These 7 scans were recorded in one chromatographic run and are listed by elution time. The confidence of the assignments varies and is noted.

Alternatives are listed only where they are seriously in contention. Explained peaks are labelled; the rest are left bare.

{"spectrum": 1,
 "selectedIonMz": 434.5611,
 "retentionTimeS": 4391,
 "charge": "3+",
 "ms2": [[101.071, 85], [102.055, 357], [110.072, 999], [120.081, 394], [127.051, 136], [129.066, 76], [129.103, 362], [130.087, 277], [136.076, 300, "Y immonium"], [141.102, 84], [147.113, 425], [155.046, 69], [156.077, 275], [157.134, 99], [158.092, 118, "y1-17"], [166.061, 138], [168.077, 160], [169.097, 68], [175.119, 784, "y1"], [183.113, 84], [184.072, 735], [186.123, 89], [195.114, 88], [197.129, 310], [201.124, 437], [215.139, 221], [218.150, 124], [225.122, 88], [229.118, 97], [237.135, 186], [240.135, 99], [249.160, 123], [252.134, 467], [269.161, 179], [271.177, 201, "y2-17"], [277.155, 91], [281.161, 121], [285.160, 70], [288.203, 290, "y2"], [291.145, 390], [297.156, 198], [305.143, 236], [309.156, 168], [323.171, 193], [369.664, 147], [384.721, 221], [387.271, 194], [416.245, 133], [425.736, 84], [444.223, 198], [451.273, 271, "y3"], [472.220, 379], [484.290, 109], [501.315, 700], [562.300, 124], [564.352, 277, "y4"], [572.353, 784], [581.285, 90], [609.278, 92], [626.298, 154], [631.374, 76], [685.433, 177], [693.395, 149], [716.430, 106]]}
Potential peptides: {"TYMWGVIYLR": "35%", "LSVRDKINYR plus a potassium ion in place of a proton (+37.956 Da), site not determined": "10%", "other": "55%"}
Another sequence also explains some of the peaks.
Precursor neutral mass: 1300.661 Da

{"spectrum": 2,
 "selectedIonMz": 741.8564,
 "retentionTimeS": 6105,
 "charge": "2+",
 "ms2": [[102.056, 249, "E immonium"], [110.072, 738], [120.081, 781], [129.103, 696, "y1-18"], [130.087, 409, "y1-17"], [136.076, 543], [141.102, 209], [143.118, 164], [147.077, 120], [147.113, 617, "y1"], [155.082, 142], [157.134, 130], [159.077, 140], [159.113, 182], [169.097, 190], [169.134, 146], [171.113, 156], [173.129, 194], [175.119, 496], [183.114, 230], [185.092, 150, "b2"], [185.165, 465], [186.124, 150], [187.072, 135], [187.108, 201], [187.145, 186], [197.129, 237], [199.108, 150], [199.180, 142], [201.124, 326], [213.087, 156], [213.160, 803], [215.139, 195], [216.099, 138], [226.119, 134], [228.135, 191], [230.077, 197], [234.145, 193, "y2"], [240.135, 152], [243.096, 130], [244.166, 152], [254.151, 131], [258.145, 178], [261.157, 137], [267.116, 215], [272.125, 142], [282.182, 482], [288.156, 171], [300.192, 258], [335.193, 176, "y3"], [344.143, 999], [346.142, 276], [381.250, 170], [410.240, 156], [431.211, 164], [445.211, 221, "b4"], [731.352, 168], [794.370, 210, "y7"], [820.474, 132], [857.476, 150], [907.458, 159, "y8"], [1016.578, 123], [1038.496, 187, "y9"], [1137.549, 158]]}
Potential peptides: {"[+26.0157]-TGM[+15.9949]IMLC[+57.0215]GEITSK": "35%", "other": "65%"}
Precursor neutral mass: 1481.698 Da

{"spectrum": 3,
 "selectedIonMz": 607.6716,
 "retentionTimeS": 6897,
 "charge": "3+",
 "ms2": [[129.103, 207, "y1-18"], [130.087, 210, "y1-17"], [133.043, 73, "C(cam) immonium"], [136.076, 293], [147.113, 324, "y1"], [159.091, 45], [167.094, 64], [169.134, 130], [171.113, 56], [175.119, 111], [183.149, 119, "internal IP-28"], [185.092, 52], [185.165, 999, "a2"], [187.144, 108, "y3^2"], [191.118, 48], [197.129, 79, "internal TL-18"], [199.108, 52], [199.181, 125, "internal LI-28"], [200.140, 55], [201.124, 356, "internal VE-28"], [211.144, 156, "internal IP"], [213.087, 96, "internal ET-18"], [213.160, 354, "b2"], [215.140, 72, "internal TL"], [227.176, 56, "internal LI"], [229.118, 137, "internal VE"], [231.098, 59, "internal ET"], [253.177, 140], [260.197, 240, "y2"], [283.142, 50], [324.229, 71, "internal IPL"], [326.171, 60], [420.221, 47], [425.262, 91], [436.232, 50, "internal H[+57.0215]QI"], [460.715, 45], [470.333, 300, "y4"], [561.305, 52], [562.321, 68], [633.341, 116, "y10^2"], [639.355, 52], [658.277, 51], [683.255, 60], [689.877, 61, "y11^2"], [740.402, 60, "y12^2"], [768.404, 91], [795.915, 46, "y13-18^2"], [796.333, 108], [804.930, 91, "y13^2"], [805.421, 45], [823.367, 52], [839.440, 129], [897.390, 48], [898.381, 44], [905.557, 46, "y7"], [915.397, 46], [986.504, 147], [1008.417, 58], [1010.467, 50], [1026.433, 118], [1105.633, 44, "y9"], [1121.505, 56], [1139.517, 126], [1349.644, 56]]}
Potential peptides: {"LVETLC[+57.0215]AEH[+57.0215]QIPLIK": "70%", "other": "30%"}
Precursor neutral mass: 1819.993 Da

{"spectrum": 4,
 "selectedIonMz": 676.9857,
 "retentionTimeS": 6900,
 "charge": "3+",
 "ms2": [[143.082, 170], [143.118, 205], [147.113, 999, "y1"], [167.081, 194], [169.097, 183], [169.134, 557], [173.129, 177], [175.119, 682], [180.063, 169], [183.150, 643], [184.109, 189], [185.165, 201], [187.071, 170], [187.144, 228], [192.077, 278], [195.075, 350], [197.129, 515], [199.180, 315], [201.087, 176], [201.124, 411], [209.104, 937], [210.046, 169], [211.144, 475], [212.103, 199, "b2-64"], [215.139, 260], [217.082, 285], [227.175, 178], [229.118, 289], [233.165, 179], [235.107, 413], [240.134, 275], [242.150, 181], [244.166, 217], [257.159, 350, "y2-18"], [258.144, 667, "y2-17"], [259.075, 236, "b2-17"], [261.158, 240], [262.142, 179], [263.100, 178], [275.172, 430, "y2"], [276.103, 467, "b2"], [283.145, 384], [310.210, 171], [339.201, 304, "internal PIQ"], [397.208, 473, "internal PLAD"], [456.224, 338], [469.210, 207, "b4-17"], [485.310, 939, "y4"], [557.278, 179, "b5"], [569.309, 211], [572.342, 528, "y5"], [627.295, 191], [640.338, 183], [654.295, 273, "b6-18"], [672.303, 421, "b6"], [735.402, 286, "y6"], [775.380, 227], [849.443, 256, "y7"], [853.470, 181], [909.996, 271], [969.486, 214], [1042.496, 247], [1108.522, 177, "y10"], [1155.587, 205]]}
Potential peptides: {"QM[+15.9949]PLADFTDGSNYSPIQK with an M+1 precursor": "99%"}
Precursor neutral mass: 2027.935 Da (M+1 peak)

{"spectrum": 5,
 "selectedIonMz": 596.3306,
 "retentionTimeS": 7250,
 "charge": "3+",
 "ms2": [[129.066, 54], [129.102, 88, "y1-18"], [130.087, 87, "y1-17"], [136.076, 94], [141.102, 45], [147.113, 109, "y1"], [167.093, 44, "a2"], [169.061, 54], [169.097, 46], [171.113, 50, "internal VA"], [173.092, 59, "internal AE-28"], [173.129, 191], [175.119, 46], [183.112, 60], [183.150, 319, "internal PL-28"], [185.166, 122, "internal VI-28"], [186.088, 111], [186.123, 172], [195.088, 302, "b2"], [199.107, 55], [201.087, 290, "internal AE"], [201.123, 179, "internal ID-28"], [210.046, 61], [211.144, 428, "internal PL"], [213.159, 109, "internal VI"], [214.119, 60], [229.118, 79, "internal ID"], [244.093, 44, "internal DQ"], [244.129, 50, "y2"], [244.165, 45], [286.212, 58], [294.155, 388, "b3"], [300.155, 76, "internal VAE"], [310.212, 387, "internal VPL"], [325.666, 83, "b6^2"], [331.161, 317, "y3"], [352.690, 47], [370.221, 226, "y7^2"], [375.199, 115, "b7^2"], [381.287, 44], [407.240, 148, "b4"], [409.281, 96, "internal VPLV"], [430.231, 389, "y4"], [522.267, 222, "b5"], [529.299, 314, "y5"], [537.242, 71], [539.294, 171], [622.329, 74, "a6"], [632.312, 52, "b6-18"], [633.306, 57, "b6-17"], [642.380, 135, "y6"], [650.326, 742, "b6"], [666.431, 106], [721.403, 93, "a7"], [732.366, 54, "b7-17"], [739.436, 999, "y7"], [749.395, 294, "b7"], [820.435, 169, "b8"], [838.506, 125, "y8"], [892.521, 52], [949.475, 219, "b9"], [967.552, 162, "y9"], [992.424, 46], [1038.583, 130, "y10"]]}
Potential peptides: {"GHVIDQVAEVPLVVSD[-18.0106]K": "70%", "GHVIDQVAEVPLVVS[-18.0106]DK": "20%"}
The fragments leave the site open.
Protein match: Large ribosomal subunit protein uL4 (rpl-4, O02056)
Precursor neutral mass: 1785.970 Da

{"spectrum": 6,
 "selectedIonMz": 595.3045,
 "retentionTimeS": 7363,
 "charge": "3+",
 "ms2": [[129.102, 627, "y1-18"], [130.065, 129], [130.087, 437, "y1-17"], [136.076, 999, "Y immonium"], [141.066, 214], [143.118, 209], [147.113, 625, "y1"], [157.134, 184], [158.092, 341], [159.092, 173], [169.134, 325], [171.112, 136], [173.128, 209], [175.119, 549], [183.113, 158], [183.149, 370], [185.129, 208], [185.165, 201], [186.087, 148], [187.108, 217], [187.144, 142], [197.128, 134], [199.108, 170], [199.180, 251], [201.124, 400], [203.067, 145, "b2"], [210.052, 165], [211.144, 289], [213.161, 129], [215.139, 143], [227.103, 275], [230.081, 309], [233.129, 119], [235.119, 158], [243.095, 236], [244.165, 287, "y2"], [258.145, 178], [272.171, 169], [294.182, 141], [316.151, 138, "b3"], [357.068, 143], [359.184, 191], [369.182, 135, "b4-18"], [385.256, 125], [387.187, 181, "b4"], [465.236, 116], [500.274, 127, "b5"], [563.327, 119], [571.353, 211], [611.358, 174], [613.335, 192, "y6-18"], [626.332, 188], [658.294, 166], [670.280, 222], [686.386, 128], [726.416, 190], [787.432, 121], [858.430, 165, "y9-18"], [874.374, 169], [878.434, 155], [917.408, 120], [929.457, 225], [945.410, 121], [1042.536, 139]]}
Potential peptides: {"SDIALIMYTSGTTGQPK with an M+1 precursor": "55%", "other": "45%"}
Precursor neutral mass: 1782.892 Da (M+1 peak)

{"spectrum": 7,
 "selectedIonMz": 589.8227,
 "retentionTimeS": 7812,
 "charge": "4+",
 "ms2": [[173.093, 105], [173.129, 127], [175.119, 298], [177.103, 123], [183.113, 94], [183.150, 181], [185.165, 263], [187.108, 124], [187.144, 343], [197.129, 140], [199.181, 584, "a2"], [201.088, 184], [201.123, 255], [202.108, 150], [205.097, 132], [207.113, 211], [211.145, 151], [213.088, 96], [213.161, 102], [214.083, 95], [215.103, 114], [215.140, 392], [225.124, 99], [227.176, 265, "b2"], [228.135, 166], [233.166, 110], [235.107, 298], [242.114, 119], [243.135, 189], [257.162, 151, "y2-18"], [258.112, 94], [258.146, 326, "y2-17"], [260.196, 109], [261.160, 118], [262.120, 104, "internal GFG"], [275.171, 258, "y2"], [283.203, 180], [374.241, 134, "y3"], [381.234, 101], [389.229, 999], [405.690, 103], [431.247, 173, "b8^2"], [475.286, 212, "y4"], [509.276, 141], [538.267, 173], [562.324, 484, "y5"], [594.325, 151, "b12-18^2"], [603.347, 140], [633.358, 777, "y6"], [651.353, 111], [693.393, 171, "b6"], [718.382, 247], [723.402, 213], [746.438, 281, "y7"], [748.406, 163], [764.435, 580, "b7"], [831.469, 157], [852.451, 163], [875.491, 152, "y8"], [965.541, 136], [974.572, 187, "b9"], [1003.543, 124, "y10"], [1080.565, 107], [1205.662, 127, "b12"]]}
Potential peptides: {"LIVTHEAPISSGFGAEIASTVQK with an M+1 precursor": "99%"}
Protein match: 2-oxoisovalerate dehydrogenase subunit beta, mitochondrial (bckd-1b, Q93619)
Precursor neutral mass: 2355.262 Da (M+1 peak)

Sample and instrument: Organisms in this study: Caenorhabditis elegans and Homo sapiens. The digest was prepared with trypsin. Fragmentation was carried out by HCD, with Q Exactive HF as the instrument.